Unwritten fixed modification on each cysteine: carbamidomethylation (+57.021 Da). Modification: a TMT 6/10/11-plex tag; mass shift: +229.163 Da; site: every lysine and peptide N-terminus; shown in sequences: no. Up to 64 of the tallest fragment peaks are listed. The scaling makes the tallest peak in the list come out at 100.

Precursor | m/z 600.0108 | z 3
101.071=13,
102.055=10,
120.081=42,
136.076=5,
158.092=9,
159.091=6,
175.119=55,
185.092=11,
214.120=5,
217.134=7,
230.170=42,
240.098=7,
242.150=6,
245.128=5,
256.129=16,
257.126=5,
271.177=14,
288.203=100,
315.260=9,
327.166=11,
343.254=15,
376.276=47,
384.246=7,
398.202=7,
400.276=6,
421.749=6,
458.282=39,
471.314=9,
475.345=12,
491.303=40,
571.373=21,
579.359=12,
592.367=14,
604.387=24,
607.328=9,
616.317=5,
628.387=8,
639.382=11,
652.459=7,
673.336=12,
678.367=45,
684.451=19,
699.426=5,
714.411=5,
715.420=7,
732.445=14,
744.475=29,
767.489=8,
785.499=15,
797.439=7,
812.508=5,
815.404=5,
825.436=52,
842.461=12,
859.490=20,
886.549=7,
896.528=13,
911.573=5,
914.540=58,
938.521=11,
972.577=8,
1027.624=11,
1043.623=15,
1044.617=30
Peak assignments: y1 +K = 376.276 | y2 +D = 491.303 | y3 +L = 604.387 | y4 +Q = 732.445 | b3 +ETF = 607.328 | b4 +A = 678.367 | b5 +F = 825.436 | b6 +I = 938.521 | y4-NH3 = 715.420 | y5-H2O++ = 421.749 | a5 = 797.439 | immonium Q = 101.071 | immonium E = 102.055 | immonium F = 120.081 | cleaved tag = 230.170
Putative IDs: {"ETFAFIQQLDK": "99%"}
Molecular formula: C78[13C]8H134N16[15N]2O23
Monoisotopic mass: 1797.0078 Da
Matched intensity: 34%
Bond coverage: 8 of 10
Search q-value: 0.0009
Stretches of unproven order: E1-F3

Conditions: Organism(s): Rattus norvegicus. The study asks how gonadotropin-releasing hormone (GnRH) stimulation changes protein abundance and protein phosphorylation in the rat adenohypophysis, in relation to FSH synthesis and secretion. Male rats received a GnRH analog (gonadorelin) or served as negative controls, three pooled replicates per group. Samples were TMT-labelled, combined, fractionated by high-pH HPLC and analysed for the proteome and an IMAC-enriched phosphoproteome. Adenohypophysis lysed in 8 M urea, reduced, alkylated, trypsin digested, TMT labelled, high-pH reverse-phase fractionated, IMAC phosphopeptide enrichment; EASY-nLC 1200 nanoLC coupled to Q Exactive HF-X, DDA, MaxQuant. Recorded for this sample: material: adenohypophysis; multiplexed conditions: negative control and GnRH (gonadorelin) treated. Proteolytic enzyme: trypsin. Fragmentation: HCD.